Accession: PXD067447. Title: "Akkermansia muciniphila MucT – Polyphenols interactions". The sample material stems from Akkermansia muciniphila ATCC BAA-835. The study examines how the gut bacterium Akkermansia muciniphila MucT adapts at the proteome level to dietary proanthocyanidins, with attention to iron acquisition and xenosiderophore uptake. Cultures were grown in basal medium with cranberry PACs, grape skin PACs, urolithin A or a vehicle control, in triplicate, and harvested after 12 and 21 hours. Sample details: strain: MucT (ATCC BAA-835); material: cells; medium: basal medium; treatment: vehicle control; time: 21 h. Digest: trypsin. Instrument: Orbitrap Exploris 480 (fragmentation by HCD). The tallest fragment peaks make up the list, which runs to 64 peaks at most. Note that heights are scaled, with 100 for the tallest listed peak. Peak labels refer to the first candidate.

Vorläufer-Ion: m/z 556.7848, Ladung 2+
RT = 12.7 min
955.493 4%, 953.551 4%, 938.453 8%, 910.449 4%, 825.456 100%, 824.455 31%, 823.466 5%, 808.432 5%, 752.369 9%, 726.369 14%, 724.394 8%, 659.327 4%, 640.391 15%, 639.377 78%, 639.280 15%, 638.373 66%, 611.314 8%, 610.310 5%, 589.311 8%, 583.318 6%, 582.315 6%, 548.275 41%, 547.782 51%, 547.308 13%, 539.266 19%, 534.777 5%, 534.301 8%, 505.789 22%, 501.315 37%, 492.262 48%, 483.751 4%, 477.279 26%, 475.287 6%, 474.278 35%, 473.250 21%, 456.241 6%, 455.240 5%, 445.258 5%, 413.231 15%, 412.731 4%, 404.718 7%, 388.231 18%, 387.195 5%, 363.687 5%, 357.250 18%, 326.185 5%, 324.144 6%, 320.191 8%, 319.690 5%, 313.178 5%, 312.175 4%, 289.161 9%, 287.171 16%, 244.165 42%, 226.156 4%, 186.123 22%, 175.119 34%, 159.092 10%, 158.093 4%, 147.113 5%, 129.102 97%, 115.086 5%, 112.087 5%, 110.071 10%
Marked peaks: [(110.071, "imm H"), (112.087, "imm R-NH3"), (158.093, "y1-NH3"), (159.092, "imm W"), (175.119, "y1"), (363.687, "y5 2+"), (387.195, "b3"), (474.278, "y3"), (483.751, "y7-NH3 2+"), (492.262, "y7 2+"), (547.782, "precursor-H2O 2+"), (548.275, "precursor-NH3 2+"), (589.311, "y4"), (639.280, "b5"), (726.369, "y5"), (752.369, "b6"), (910.449, "a7"), (938.453, "b7")]
Top hit: ETRHDLWR (almost certain, 99%)
Modified residues: none
Theoretical neutral mass: 1111.5523 Da
Error: +2.5 ppm
Intensity explained: 27%
Bond coverage: 6 of 7
Protein match: Transcriptional regulator, MarR family with acetyltransferase activity (Amuc_0834, B2UQD2)
Protein positions: 128-135
Taxon: Akkermansia muciniphila
Stretches of unproven order: T2-R3
Further peaks fit a co-eluting peptide: TGKWHLVNR/2 at m/z 555.81, with b3 287.171, y2 289.161, y3 388.231, b4 473.250, y4 501.315, b5 610.310, y5 638.373, y6 824.455